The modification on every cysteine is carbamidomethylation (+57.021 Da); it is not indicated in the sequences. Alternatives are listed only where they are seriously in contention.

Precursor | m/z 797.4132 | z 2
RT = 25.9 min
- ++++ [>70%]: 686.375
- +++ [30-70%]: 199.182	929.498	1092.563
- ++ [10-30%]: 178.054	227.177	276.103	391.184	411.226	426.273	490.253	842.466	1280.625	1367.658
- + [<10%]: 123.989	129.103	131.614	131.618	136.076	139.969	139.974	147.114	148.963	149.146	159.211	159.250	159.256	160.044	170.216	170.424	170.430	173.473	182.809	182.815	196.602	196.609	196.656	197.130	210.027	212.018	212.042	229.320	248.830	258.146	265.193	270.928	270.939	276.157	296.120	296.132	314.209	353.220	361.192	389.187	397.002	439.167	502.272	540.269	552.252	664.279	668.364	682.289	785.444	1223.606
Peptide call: LLSGMYSGVPVVDEK (prob. 0.99)
Monoisotopic mass: 1592.8120 Da
Bond coverage: 12 of 14
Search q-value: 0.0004
Fragment ions: 129.103 y1-H2O, 136.076 imm. Y, 147.114 y1, 197.130 internal VP, 199.182 a2, 227.177 b2, 258.146 y2-H2O, 276.103 internal SGM, 276.157 y2, 314.209 b3, 353.220 b4-H2O, 389.187 internal LSGM, 391.184 y3, 411.226 internal PVVD, 439.167 internal SGMY, 490.253 y4, 502.272 b5, 540.269 internal PVVDE, 668.364 y6-H2O, 686.375 y6, 785.444 y7, 842.466 y8, 929.498 y9, 1092.563 y10, 1223.606 y11, 1280.625 y12, 1367.658 y13

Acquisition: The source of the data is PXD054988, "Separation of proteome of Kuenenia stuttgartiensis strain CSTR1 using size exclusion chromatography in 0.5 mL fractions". Organism(s): Candidatus Kuenenia stuttgartensis. Conditions of this sample: run type: fraction series; strain: CSTR1; material: cell extract; extract: size exclusion fraction F18 (0.5 mL); fraction: F18. The digesting enzyme was trypsin. Instrument used: Orbitrap Fusion. Fragmentation used: HCD.